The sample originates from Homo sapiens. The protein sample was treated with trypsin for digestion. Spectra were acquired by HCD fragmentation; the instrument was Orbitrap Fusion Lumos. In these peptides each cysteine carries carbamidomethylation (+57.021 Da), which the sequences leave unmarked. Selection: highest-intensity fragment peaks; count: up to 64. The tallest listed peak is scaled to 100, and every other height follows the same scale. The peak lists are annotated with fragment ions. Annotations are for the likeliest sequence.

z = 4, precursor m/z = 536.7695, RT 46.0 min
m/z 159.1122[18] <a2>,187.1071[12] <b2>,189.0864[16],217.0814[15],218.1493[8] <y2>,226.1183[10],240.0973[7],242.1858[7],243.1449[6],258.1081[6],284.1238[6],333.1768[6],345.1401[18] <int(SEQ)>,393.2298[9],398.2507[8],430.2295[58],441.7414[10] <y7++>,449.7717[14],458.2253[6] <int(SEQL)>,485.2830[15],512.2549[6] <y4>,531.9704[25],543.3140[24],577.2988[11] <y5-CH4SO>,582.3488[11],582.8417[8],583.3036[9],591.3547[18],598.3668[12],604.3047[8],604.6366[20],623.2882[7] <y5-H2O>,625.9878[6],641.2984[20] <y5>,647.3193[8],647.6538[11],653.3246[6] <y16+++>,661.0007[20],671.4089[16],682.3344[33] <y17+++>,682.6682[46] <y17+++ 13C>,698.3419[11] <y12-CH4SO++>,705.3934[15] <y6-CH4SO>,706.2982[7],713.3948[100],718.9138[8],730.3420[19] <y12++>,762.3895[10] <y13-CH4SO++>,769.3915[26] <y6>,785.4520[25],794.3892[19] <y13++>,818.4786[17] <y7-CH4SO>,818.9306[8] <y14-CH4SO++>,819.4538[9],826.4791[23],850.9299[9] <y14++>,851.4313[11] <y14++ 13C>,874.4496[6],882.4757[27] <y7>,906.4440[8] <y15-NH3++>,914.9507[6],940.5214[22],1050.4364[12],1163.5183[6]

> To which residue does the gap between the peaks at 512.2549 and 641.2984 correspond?
That is a gap of 129.0435, so it matches glutamate (E) (residue mass 129.0426).

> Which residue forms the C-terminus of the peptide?
K = lysine.

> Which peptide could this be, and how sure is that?
VSEQLKCCSGILKEM(ox)FAK
Confidence: confident
Likely also present: RQLSLDINKLPGEK/3 at m/z 537.65, with y3 333.1768, b3 398.2507, y4 430.2295, b4 485.2830, y5 543.3140, b5 598.3668, y6 671.4089, b6 713.3948, y7 785.4520, b7 826.4791, b8 940.5214